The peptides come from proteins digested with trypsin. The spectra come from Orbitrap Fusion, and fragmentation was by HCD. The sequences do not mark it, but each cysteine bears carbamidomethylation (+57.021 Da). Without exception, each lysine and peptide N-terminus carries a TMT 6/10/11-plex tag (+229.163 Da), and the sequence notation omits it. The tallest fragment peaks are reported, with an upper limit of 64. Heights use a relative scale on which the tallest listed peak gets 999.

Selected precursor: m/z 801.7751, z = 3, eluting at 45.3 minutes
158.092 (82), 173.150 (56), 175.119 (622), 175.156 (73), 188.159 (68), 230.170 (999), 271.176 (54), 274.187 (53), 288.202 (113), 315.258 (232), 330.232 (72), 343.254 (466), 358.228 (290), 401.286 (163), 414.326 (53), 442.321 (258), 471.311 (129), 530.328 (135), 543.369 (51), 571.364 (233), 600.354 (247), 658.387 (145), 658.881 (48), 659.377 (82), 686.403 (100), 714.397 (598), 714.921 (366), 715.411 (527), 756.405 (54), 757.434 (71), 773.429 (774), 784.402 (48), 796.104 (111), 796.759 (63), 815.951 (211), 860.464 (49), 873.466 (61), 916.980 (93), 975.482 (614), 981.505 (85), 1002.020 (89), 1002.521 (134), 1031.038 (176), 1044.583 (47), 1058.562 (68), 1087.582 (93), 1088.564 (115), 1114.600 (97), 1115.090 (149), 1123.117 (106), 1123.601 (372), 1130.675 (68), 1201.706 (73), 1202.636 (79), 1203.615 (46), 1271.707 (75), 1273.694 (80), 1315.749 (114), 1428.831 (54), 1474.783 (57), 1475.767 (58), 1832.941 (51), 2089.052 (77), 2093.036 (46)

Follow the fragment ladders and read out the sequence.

The precursor, m/z 801.7751 with charge state 3+, has neutral mass 2402.303 Da.

y ions in order from the C-terminus, measured from water plus a proton (19.018):
y1 175.119: +156.101 = R
y2 288.202: +113.083 = L/I
y3 401.286: +113.084 = L/I
y4 530.328: +129.042 = E
y5 659.377: +129.049 = E
y7 1130.675: +471.298 = maybe K(+229.16) + N; order not shown
y8 1201.706: +71.031 = A
y9 1315.749: +114.043 = N
y10 1428.831: +113.082 = L/I
y? 1832.941: +404.110 = a gap of unknown composition
The last y ion falls 570.37 short of MH+, which corresponds to a gap of unknown composition

b series | from N-terminus | start H+ (1.007):
b1 343.254: +342.247 = L/I with the terminal +229.16
b2 442.321: +99.067 = V
b3 571.364: +129.043 = E
b5 773.429: +202.065 = maybe A + M, or D + S; order not shown
b7 975.482: +202.053 = maybe D + S; order not shown
b8 1088.564: +113.082 = L/I

Putting the steps together: LVE[202.065][202.053]LNA[471.298]EELLR. This is not a full sequence. L stands for leucine or isoleucine, which have the same mass.

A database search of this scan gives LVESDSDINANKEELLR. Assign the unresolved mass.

202.065 Da is SD, whose residues add up to 202.059.
202.053 Da is SD, whose residues add up to 202.059.
471.298 Da is NK(tmt), whose residues add up to 471.301.
The peptide's calculated mass is 2402.306 Da.

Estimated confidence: firm
Ion assignments: 230.17 cleaved tag; 773.43 b5; 175.12 y1; 975.48 b7; 343.25 b1; 714.92 y10²⁺; 442.32 b2; 571.36 b3; 315.26 a1; 815.95 y12²⁺; 1031.04 y16²⁺; 401.29 y3; 530.33 y4; 1002.52 b14²⁺ 13C; 1088.56 b8; 1315.75 y9; 288.20 y2; 796.10 precursor-NH3³⁺; 916.98 y14²⁺; 1002.02 b14²⁺; 981.51 y15²⁺; 659.38 y5; 158.09 y1-NH3; 1201.71 y8; 1130.68 y7; 1058.56 b15²⁺; 873.47 y13²⁺; 271.18 y2-NH3; 1428.83 y10; 414.33 a2; 1832.94 y14; 543.37 a3